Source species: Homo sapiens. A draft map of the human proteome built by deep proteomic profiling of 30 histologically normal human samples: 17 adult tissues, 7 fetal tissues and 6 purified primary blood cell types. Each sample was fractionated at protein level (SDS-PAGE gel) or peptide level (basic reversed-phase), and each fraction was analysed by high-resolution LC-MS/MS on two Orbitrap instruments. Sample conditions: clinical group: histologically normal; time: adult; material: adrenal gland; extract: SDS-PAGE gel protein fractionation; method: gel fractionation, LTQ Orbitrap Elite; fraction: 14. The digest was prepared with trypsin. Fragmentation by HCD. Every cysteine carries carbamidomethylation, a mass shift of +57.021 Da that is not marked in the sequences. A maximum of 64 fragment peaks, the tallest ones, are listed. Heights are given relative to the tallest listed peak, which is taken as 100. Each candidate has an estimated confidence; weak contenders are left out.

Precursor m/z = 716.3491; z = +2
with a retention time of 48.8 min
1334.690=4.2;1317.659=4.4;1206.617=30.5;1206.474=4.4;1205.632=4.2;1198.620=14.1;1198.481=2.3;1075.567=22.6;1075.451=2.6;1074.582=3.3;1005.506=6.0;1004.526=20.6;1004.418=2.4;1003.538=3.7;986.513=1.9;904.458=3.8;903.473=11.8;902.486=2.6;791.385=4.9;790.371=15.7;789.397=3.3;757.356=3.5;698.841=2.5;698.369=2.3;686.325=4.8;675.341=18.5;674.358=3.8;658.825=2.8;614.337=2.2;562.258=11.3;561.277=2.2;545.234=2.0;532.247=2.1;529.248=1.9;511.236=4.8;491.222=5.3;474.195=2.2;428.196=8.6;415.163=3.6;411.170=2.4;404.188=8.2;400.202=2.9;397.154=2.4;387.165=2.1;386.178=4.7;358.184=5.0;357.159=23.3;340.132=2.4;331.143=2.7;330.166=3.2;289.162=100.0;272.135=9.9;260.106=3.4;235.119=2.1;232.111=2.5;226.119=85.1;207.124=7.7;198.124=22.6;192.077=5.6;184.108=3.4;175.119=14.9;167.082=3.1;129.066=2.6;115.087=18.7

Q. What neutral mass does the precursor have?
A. 1430.684 Da, calculated as (m/z − 1.00728) × 2.

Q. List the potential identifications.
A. PQMATLDIASN[Deamidated]NR
Assignment confidence: 98%

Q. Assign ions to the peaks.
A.
  175.119 y1
  198.124 a2
  226.119 b2
  232.111 internal-QM-CO
  260.106 internal-QM
  272.135 y2-NH3
  289.162 y2
  330.166 internal-TLD
  331.143 internal-QMA
  340.132 b3-NH3
  357.159 b3
  386.178 y3-H2O
  387.165 y3-NH3
  400.202 a4
  404.188 y3
  411.170 b4-NH3
  428.196 b4
  474.195 y4-NH3
  491.222 y4
  511.236 b5-H2O
  529.248 b5
  545.234 y5-NH3
  562.258 y5
  675.341 y6
  757.356 b7
  790.371 y7

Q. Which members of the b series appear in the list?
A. b2, b3, b4, b5 and b7.

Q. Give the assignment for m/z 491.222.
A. m/z: 491.222 | Ion: y4 | Description: the last 4 residues (SNNR), charge 1+

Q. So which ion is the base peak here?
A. m/z: 289.162 | Ion: y2 | Description: the last 2 residues (NR), charge 1+